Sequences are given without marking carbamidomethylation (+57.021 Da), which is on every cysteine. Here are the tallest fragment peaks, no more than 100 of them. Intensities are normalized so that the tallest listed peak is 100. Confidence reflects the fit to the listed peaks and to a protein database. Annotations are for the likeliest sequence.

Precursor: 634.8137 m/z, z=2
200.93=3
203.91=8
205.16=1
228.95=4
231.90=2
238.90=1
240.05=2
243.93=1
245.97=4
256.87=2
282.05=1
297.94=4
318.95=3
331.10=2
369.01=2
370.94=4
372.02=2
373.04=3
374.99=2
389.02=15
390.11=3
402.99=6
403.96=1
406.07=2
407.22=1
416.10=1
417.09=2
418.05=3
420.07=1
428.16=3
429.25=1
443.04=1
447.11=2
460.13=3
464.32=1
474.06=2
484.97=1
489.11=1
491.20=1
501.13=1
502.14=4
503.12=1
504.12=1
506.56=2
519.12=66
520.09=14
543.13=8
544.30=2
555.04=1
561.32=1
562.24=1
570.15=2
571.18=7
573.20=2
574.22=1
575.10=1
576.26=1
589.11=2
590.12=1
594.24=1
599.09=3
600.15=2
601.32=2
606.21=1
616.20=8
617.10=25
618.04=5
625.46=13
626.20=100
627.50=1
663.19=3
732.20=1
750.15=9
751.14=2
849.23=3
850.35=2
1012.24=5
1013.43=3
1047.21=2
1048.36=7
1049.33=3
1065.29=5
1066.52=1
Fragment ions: 203.91 [y2] | 228.95 [a2] | 318.95 [y3] | 402.99 [b3-17] | 403.96 [b3-17 isotope] | 447.11 [y4] | 502.14 [b4-17] | 503.12 [b4-17 isotope] | 519.12 [b4] | 520.09 [b4 isotope] | 589.11 [b5-17] | 625.46 [precursor-18^2+] | 663.19 [y6] | 750.15 [y7] | 751.14 [y7 isotope] | 849.23 [y8] | 1012.24 [y9] | 1013.43 [y9 isotope] | 1048.36 [b9-17] | 1049.33 [b9-17 isotope] | 1065.29 [b9]
Rank 1: QQYVSSEKDGK - firm, 99%
Modifications: none | Calculated mass: 1267.6044 Da | Bond coverage: 7 of 10 | Protein: DNA topoisomerase 1 (topA, P06612) | Organism: Escherichia coli | Neutral mass: 1267.613 Da | Stretches of unproven order: S6-E7, G10-K11

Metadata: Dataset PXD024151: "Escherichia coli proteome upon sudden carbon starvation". The biological source of the sample is Escherichia coli. Enzyme: trypsin. Spectra were acquired by CID fragmentation; the instrument was LTQ Orbitrap Elite. Expect fragment mass errors of up to 0.5 m/z.